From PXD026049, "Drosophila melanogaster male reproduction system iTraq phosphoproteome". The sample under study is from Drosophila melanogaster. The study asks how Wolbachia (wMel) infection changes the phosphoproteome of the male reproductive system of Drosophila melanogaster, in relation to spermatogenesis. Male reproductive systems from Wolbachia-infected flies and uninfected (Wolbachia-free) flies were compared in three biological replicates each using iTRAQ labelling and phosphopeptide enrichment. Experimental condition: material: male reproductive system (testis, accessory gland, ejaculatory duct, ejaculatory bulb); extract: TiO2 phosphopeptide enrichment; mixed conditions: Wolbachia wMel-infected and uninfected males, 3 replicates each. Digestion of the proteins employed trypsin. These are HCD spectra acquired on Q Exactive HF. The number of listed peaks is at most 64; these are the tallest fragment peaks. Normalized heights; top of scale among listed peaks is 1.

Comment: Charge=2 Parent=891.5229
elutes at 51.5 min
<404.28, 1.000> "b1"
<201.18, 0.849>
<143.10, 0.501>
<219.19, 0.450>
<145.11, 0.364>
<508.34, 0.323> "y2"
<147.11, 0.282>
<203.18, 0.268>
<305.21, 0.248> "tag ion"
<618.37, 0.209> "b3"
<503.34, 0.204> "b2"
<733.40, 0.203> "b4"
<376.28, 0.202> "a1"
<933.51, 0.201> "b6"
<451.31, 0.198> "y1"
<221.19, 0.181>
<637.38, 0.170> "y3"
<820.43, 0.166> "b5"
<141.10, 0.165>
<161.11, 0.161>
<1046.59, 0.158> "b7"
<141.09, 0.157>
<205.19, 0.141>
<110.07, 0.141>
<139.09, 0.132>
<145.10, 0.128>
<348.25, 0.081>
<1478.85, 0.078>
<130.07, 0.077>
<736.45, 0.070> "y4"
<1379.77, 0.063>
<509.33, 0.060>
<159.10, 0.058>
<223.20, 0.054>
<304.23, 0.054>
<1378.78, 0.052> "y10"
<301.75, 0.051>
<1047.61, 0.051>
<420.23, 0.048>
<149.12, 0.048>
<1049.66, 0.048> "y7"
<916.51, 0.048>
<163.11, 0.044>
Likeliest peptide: (itraq8)-VVDDSILVEGK(itraq8) (99%)
Molecular formula: C65[13C]14H136N18[15N]2O25
Matched intensity: 42%
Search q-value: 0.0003
Taxon: Drosophila melanogaster
Neutral mass: 1781.031 Da